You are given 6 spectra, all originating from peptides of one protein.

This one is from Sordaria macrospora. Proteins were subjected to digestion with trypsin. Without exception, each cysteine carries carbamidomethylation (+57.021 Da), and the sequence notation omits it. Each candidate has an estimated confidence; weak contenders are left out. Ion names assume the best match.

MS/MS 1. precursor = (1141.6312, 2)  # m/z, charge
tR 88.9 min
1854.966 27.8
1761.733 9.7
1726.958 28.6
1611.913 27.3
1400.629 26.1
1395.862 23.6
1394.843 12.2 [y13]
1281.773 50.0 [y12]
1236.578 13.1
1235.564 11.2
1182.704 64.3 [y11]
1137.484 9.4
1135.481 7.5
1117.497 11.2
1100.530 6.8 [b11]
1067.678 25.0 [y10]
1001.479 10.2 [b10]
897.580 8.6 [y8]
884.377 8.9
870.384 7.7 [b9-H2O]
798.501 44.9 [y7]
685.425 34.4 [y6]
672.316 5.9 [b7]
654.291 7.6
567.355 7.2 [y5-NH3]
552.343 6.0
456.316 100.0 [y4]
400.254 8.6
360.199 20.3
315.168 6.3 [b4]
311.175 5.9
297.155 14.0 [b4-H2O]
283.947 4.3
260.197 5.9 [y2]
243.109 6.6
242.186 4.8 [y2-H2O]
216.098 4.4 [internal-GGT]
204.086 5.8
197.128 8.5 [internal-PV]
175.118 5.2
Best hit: VGGTIEDSELVDGLVLTQPVIK
Probability: 0.99

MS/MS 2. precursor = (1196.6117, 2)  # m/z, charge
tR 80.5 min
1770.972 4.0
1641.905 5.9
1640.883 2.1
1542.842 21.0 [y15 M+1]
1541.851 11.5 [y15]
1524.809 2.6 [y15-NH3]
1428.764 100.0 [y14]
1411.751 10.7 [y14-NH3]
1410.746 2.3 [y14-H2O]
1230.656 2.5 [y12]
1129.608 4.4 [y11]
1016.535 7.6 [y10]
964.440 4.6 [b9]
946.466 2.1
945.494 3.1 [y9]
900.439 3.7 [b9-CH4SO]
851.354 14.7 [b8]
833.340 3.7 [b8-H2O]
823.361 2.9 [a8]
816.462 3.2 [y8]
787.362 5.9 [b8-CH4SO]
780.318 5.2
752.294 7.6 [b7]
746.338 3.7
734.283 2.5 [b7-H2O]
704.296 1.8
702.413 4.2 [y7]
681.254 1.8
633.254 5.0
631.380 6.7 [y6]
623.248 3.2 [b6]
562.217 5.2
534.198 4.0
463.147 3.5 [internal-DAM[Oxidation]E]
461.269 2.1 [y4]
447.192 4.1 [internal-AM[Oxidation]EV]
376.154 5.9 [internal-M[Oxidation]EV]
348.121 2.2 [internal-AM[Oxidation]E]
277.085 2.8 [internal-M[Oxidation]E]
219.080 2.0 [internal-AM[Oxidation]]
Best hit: AFADAM[Oxidation]EVIPTTLAENAGLNSIK
Probability: 0.99

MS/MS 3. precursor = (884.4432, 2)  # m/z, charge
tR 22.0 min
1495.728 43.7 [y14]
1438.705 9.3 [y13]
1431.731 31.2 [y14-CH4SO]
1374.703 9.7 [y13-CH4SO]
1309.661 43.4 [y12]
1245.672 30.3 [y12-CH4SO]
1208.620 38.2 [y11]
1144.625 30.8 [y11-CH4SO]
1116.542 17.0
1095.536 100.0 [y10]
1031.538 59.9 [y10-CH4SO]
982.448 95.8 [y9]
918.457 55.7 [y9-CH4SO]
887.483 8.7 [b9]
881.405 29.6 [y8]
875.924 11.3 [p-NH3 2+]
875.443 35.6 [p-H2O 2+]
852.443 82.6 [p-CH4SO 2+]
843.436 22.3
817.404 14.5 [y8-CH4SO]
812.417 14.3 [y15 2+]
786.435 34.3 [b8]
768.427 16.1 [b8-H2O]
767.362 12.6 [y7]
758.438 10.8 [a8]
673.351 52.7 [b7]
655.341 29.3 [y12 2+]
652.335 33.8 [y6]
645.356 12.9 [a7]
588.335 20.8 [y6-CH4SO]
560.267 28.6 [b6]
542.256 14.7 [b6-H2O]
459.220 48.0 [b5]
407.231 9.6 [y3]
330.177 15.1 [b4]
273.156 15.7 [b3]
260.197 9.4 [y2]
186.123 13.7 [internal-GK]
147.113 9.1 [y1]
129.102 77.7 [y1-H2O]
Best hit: SGKGETIITNDGSTM[Oxidation]LK
Probability: 0.99

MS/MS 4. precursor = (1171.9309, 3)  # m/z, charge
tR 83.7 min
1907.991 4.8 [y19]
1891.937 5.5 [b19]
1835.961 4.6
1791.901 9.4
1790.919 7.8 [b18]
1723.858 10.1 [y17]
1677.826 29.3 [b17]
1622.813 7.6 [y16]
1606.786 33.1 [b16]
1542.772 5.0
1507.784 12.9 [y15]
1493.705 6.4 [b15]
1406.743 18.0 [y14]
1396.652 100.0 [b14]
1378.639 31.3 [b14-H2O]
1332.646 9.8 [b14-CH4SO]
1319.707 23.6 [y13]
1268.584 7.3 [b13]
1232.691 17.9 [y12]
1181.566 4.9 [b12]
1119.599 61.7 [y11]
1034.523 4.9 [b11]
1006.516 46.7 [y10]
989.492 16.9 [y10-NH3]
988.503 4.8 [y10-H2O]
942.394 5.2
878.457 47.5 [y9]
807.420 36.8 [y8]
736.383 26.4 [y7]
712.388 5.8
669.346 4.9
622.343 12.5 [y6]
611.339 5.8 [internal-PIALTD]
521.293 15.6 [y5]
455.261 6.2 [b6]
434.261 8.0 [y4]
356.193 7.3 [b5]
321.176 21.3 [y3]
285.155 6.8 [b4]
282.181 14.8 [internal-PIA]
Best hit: AAAAAVDVLHDM[Oxidation]SQPIALTDTSSLLQAANTSLSSK
Probability: 0.99

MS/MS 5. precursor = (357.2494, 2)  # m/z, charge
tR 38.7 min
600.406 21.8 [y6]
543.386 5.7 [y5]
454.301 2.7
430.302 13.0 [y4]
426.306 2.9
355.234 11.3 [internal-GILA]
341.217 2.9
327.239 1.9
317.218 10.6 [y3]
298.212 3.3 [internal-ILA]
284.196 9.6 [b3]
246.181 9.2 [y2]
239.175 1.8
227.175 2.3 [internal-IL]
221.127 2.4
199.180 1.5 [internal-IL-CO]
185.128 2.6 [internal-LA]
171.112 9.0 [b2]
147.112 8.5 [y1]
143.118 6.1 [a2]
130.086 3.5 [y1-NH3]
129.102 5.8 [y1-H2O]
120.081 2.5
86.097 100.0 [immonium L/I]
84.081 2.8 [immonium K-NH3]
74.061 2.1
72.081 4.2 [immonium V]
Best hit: LGILAVK
Probability: 0.99

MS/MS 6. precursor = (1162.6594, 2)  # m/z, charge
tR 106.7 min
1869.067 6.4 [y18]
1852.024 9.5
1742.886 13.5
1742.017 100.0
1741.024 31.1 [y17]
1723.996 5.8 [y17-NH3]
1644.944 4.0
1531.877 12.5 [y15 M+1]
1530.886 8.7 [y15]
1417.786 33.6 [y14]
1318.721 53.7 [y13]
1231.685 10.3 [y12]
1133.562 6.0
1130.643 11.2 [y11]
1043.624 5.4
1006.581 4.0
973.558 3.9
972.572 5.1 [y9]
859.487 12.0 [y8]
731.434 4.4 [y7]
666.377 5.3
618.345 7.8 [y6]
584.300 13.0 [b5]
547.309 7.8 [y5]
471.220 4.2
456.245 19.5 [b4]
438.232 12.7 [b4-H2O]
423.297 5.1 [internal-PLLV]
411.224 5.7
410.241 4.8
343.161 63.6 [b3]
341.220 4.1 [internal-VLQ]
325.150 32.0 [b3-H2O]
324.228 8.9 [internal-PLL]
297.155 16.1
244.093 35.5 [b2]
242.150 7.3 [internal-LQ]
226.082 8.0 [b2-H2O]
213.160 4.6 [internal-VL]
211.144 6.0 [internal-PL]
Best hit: ENVLQPLLVSTSAIQLAAETVK
Probability: 0.99

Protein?
T-complex protein 1 subunit delta (SMACR_00605, A0A8S8ZHD3).

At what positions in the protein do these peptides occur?
SGKGETIITNDGSTMLK (55-71), AAAAAVDVLHDMSQPIALTDTSSLLQAANTSLSSK (132-166), VGGTIEDSELVDGLVLTQPVIK (206-227), LGILAVK (314-320), AFADAMEVIPTTLAENAGLNSIK (446-468), ENVLQPLLVSTSAIQLAAETVK (500-521).

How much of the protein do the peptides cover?
That is 126 of 533 residues, so 24%.